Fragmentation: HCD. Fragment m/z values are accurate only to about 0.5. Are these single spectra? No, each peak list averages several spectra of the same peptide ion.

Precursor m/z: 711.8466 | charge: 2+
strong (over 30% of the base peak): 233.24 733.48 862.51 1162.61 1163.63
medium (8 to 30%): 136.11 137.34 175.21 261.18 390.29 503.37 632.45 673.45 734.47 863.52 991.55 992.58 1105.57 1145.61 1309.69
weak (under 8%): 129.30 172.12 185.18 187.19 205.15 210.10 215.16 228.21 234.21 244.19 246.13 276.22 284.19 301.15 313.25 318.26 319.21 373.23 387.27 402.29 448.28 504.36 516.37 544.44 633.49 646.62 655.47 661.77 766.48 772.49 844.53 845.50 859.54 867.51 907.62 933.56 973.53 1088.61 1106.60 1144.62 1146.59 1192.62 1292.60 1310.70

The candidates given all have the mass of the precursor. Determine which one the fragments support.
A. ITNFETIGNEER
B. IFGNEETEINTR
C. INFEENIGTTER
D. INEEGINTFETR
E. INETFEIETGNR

Option B.

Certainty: very strong
Annotation:
y1 175.21
a2 233.24
b2 261.18
y2 276.22
b3 318.26
y3-NH3 373.23
y3 390.29
y4 503.37
y4 M+1 504.36
y5 632.45
y5 M+1 633.49
y11++ 655.47
b6-NH3 673.45
y6 733.48
y6 M+1 734.47
y7-H2O 844.53
y7 862.51
y7 M+1 863.52
y8-H2O 973.53
y8 991.55
y8 M+1 992.58
y9-NH3 1088.61
y9 1105.57
y9 M+1 1106.60
y10-H2O 1144.62
y10-NH3 1145.61
y10-NH3 M+1 1146.59
y10 1162.61
y10 M+1 1163.63
y11-NH3 1292.60
y11 1309.69
y11 M+1 1310.70